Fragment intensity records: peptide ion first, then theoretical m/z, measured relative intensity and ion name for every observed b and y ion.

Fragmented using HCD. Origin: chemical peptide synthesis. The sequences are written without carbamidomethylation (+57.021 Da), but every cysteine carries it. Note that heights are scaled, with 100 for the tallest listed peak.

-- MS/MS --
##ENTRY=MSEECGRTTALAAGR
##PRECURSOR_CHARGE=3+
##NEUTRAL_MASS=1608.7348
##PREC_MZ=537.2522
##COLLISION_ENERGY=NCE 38
# Ion m/z	height	assignment
175.119	15	y1
219.080	6	b2
232.140	4	y2
303.178	7	y3
348.122	1	b3
374.215	16	y4
458.770	1	y9^2
477.165	1	b4
487.299	16	y5
558.336	7	y6
567.296	32	y11^2
631.817	36	y12^2
659.383	8	y7
696.338	40	y13^2
739.854	100	y14^2
760.431	12	y8
1123.451	1	b10

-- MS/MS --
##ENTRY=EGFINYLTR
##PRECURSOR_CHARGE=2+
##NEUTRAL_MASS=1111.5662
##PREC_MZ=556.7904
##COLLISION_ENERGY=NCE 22
# Ion m/z	height	assignment
175.119	8	y1
187.071	8	b2
276.167	28	y2
333.682	1	y5^2
334.140	22	b3
389.251	34	y3
390.224	8	y6^2
447.224	5	b4
463.758	13	y7^2
492.269	2	y8^2
552.314	48	y4
561.267	2	b5
666.357	100	y5
724.330	2	b6
779.441	32	y6
837.414	1	b7
926.509	6	y7
938.462	1	b8
983.531	2	y8

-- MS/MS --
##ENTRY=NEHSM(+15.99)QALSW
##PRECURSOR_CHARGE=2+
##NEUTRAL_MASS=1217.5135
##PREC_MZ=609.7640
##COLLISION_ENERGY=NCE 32
# Ion m/z	height	assignment
205.097	83	y1
292.129	100	y2
372.142	9	b6^2
381.152	9	b3
407.661	8	b7^2
468.184	8	b4
615.219	10	b5
743.278	23	b6
814.315	54	b7
927.399	26	b8
1014.431	9	b9

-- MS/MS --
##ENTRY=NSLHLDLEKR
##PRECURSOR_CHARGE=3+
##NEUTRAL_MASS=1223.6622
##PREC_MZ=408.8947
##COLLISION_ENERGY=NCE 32
# Ion m/z	height	assignment
152.111	1	y2^2
175.119	70	y1
202.082	7	b2
216.632	3	y3^2
273.174	43	y4^2
303.214	94	y2
330.687	5	y5^2
387.229	15	y6^2
397.214	7	b7^2
432.257	65	y3
455.759	100	y7^2
512.301	8	y8^2
545.341	56	y4
555.817	14	y9^2
660.367	58	y5
680.336	2	b6
773.452	60	y6
910.510	11	y7

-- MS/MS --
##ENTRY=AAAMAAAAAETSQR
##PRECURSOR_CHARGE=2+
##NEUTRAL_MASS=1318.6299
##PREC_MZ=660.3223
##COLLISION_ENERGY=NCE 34
# Ion m/z	height	assignment
143.081	29	b2
175.119	58	y1
214.119	78	b3
303.178	6	y2
345.159	29	b4
390.210	7	y3
416.196	25	b5
487.233	19	b6
491.257	24	y4
558.270	6	b7
620.300	23	y5
691.337	54	y6
762.374	73	y7
833.411	84	y8
904.448	100	y9
975.485	75	y10
1106.526	14	y11
1177.563	4	y12

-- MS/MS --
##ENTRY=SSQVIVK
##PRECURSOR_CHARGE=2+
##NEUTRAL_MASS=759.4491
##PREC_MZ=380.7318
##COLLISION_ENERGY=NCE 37
# Ion m/z	height	assignment
147.113	100	y1
175.071	18	b2
246.181	51	y2
303.130	6	b3
359.265	14	y3
402.198	4	b4
458.334	11	y4
586.392	3	y5
673.424	5	y6

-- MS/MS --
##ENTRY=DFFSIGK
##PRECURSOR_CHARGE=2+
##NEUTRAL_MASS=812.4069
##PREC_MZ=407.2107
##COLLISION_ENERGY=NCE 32
# Ion m/z	height	assignment
147.113	17	y1
204.134	100	y2
263.103	16	b2
276.163	1	y5^2
317.218	38	y3
404.250	56	y4
410.171	1	b3
551.319	69	y5
698.387	1	y6

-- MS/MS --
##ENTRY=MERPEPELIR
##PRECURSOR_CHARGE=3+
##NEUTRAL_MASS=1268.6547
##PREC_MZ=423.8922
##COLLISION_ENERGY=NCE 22
# Ion m/z	height	assignment
175.119	4	y1
201.147	2	y3^2
209.099	1	b3^2
261.090	5	b2
288.203	11	y2
314.195	44	y5^2
322.147	23	b5^2
370.673	10	b6^2
401.287	32	y3
417.191	5	b3
427.243	2	y7^2
435.195	9	b7^2
491.737	2	b8^2
505.293	28	y8^2
514.244	1	b4
530.330	16	y4
569.814	100	y9^2
627.382	28	y5
643.287	37	b5
756.425	1	y6
853.478	1	y7
869.382	5	b7
982.466	1	b8

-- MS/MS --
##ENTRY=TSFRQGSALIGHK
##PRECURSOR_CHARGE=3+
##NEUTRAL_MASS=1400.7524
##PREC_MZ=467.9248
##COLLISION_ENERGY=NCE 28
# Ion m/z	height	assignment
147.113	16	y1
189.087	23	b2
227.642	3	y4^2
341.193	25	y3
382.688	5	b7^2
418.206	7	b8^2
454.277	33	y4
474.749	4	b9^2
533.809	10	y10^2
567.361	20	y5
607.344	100	y11^2
638.398	12	y6
650.860	68	y12^2
677.337	5	b6
764.369	7	b7
835.406	23	b8
948.490	8	b9

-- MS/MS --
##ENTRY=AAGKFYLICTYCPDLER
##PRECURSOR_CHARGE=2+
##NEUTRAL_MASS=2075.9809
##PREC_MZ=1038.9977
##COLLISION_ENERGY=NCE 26
# Ion m/z	height	assignment
175.119	13	y1
328.198	23	b4
417.246	24	y3
475.266	40	b5
629.325	36	y5
638.330	28	b6
751.414	63	b7
789.356	35	y6
864.498	70	b8
939.450	11	y14^2
952.419	25	y7
967.961	16	y15^2
1024.528	20	b9
1053.467	35	y8
1125.576	10	b10
1213.498	100	y9
1288.639	13	b11
1326.582	64	y10
1439.666	33	y11
1448.670	12	b12
1602.729	19	y12
1749.797	11	y13